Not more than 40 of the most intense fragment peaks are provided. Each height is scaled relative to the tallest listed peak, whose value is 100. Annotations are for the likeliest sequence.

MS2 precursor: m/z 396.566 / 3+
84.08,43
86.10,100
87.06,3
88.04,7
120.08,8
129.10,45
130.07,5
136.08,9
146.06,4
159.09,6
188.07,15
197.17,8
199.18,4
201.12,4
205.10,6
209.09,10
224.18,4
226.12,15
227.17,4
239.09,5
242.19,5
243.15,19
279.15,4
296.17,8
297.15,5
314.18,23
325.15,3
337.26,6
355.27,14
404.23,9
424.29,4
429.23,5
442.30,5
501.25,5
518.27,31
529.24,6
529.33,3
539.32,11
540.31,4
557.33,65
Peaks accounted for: 86.10 -> immonium L/I | 557.33 -> b5 | 84.08 -> immonium K-NH3 | 518.27 -> y4 | 314.18 -> NKA internal | 243.15 -> NK internal | 355.27 -> b3 | 539.32 -> b5-H2O | 404.23 -> y3 | 88.04 -> immonium D | 159.09 -> immonium W | 337.26 -> b3-H2O | 205.10 -> y1 | 442.30 -> b4 | 242.19 -> b2 | 501.25 -> y4-NH3 | 429.23 -> LISD internal | 424.29 -> b4-H2O | 227.17 -> LI internal | 201.12 -> IS internal | 540.31 -> b5-NH3 | 199.18 -> LI-CO internal | 224.18 -> b2-H2O | 87.06 -> immonium N
Best hit: KLISDINKAW (99%)
Chemical formula: C55H90N14O15
Cleavages seen: 7 of 9
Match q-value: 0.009
Source protein: Spectrin beta chain, non-erythrocytic 1 (SPTBN1, Q01082)
Protein's organism: Homo sapiens
Neutral mass: 1186.676 Da
Order not fixed by the main ion series: K1-L2, K8-A9

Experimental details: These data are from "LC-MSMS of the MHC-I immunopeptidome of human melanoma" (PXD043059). organism=Homo sapiens. Recorded for this sample: extract: MHC class I immunoprecipitated peptides. The samples were not digested with a protease. The mass spectrometer used for acquisition was orbitrap.